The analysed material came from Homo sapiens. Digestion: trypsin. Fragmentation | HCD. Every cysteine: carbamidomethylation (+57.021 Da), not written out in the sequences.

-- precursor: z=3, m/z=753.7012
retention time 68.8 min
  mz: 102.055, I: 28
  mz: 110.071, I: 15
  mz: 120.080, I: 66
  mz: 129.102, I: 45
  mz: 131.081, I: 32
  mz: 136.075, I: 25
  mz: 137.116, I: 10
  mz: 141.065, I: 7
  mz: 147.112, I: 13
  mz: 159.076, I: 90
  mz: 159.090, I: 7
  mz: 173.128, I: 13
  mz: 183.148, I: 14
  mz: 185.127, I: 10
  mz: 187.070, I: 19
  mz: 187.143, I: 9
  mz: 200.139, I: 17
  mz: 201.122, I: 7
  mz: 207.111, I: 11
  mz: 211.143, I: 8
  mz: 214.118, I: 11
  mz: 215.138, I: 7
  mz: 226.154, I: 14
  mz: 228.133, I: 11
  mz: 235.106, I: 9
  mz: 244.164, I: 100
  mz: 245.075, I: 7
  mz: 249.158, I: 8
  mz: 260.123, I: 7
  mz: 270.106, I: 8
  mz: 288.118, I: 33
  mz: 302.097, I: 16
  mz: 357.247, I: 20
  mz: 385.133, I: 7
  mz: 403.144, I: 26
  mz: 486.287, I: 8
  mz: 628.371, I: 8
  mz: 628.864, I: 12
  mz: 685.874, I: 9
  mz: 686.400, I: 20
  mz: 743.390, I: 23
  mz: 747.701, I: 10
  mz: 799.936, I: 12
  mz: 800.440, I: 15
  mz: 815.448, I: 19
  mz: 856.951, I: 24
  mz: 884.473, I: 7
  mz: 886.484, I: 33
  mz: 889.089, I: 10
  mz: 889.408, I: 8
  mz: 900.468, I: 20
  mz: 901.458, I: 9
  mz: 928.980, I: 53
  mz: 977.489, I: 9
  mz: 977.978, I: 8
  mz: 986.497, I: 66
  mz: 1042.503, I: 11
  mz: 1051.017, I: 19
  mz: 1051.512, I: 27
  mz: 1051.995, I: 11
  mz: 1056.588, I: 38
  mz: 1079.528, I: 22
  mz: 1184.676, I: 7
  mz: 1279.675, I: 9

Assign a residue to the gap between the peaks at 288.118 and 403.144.
Gap: 115.026 | Match: aspartate (D) | Residue mass: 115.027

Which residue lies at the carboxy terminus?
Lysine, symbol K.

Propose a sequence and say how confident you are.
{"TGEDGSNLDDAKGLAESLELPK": "99%"}

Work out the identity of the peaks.
ion	m/z
E immonium	102.055
y(1)-H2O	129.102
a(2)	131.081
b(2)-H2O	141.065
y(1)	147.112
b(2)	159.076
internal SL-CO	173.128
internal LP-CO	183.148
internal LA	185.127
internal GE	187.070
internal AK	200.139
internal SL	201.122
internal LP	211.143
y(2)-H2O	226.154
internal NL	228.133
y(2)	244.164
internal ED	245.075
a(3)	260.123
b(3)-H2O	270.106
b(3)	288.118
internal GED	302.097
y(3)	357.247
b(4)-H2O	385.133
b(4)	403.144
y(4)	486.287
y(12)++	628.371
y(13)++	685.874
y(6)	686.400
y(14)++	743.390
precursor-H2O+++	747.701
y(15)++	799.936
y(15)++ isotope	800.440
y(7)	815.448
y(16)++	856.951
y(8)	886.484
y(17)++	900.468
y(18)++	928.980
y(19)-H2O++	977.489
y(19)-NH3++	977.978
y(19)++	986.497
y(20)-NH3++	1042.503
y(20)++	1051.017
y(20)++ isotope	1051.512
y(10)	1056.588
y(21)++	1079.528
y(11)	1184.676

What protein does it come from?
Fanconi anemia group E protein (FANCE, Q9HB96), residues 261 to 282.